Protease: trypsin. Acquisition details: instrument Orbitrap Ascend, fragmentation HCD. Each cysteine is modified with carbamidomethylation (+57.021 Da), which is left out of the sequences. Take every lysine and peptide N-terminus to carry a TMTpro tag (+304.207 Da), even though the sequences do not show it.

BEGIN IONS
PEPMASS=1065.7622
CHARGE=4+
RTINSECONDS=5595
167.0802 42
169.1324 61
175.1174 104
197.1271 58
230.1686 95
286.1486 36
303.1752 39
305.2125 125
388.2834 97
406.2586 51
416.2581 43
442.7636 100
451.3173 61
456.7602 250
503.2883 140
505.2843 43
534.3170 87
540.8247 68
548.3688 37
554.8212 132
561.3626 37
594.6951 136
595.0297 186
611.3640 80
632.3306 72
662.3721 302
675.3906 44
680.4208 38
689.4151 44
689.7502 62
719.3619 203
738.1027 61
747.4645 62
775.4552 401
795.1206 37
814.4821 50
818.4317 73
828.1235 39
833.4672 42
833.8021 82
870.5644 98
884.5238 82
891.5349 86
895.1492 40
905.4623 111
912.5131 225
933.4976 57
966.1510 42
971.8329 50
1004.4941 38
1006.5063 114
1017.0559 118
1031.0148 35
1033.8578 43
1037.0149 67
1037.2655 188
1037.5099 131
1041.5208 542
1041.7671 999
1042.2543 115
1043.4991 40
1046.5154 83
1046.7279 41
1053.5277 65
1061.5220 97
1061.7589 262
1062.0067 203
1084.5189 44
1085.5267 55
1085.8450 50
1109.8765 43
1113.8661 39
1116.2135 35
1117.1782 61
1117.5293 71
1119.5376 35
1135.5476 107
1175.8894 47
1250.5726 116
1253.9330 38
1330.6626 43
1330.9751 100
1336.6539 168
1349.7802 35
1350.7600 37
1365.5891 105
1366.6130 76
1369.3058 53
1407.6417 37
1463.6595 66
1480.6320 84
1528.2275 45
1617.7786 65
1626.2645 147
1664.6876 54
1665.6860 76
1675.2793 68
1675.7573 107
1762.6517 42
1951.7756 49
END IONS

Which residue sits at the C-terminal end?
Arginine (R).

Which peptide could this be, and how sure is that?
TQQLHPVLQKPSVFGNDS[Phospho]DDDDETSVSESLQR - good, 90% or TQQLHPVLQKPS[Phospho]VFGNDSDDDDETSVSESLQR - speculative, 10%

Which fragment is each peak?
775.4552,b4
662.3721,b3
456.7602,b5++
912.5131,b5
719.3619,y6
595.0297,b10+++ M+1
503.2883,y4
594.6951,b10+++
554.8212,b7++
305.2125,whole tag
1250.5726,y11
1006.5063,y9
905.4623,y8
1135.5476,y10
1365.5891,y12
175.1174,y1
870.5644,int. PVLQK
534.3170,b2
891.5349,b10++
1480.6320,y13
833.8021,b17+++ M+1
884.5238,a5
611.3640,b8++
1665.6860,y15-H3PO4 M+1
818.4317,y7
632.3306,y5
1117.5293,y10-H2O
747.4645,a4
738.1027,b14+++
1664.6876,y15-H3PO4
406.2586,b1
675.3906,b9++
505.2843,b6++
416.2581,y3
833.4672,b17+++
1762.6517,y15
303.1752,y2
795.1206,b16+++
286.1486,y2-NH3
1349.7802,b9

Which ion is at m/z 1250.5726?
The annotation at m/z 1250.5726 is y11, which stands for the last 11 residues (DETSVSESLQR), charge 1+.

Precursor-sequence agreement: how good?
The m/z should be 1065.7702 in theory, so the error is -7.5 ppm.

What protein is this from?
Nuclear speckle splicing regulatory protein 1 (NSRP1, Q9H0G5, Homo sapiens), residues 16 to 47.

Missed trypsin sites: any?
Missed sites: 0.